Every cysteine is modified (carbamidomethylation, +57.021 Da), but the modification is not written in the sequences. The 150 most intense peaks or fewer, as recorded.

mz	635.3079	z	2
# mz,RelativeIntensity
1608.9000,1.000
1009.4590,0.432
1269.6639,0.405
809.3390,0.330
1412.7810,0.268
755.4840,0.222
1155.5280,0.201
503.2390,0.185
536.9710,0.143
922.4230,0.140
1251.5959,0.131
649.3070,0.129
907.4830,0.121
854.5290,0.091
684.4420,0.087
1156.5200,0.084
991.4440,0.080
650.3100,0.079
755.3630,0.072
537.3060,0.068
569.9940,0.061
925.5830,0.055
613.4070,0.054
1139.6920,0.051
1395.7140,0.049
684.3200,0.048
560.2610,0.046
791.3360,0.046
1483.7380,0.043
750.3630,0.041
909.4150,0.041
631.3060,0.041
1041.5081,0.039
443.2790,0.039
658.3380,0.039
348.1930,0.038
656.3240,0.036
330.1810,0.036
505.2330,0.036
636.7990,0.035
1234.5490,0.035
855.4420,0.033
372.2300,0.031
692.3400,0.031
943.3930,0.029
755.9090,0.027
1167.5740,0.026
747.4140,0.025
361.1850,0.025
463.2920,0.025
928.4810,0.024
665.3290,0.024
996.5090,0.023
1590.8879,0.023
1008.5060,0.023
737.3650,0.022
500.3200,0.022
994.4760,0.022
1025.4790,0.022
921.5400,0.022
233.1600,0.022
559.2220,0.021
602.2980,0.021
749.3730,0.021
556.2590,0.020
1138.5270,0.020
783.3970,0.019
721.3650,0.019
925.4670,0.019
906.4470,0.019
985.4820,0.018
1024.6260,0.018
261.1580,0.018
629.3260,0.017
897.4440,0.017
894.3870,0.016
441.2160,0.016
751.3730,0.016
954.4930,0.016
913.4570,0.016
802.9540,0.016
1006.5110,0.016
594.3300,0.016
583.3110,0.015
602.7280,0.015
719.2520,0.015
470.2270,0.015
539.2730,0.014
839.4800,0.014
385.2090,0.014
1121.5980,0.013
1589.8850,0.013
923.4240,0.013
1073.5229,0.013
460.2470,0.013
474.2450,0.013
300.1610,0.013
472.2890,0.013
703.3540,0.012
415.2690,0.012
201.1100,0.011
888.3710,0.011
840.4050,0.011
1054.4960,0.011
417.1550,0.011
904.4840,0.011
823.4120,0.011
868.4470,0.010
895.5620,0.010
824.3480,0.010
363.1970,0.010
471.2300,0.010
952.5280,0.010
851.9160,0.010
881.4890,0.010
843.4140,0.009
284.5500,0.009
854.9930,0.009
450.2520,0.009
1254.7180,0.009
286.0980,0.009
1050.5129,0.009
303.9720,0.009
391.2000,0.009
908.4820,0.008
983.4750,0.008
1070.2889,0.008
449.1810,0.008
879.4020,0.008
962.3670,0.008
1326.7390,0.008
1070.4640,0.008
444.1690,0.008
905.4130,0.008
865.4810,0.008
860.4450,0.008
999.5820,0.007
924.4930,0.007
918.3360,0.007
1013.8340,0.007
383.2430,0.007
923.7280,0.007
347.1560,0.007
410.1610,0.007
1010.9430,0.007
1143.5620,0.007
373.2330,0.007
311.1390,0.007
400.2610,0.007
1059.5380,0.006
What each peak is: 1009.4590: y9, 809.3390: y7, 503.2390: y4-H2O, 922.4230: y8, 649.3070: y6, 991.4440: y9-H2O, 650.3100: y6 isotope, 560.2610: y5-H2O, 791.3360: y7-H2O, 631.3060: y6-H2O, 348.1930: b3, 330.1810: b3-H2O, 505.2330: y9²⁺, 692.3400: b6, 749.3730: b7, 1138.5270: y10-H2O, 261.1580: b2, 923.4240: y8 isotope, 905.4130: y8-NH3
Likeliest peptide: LFSLCAGW(+15.99)GSR, probability 0.70
Precursor neutral mass: 1268.601 Da

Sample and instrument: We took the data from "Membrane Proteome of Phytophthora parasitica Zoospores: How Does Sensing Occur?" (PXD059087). The sample was obtained from Phytophthora nicotianae. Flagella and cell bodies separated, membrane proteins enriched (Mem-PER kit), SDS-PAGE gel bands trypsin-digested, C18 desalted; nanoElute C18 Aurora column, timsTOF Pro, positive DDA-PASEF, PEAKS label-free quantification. Protein digestion was performed with trypsin. Measured on timsTOF Pro.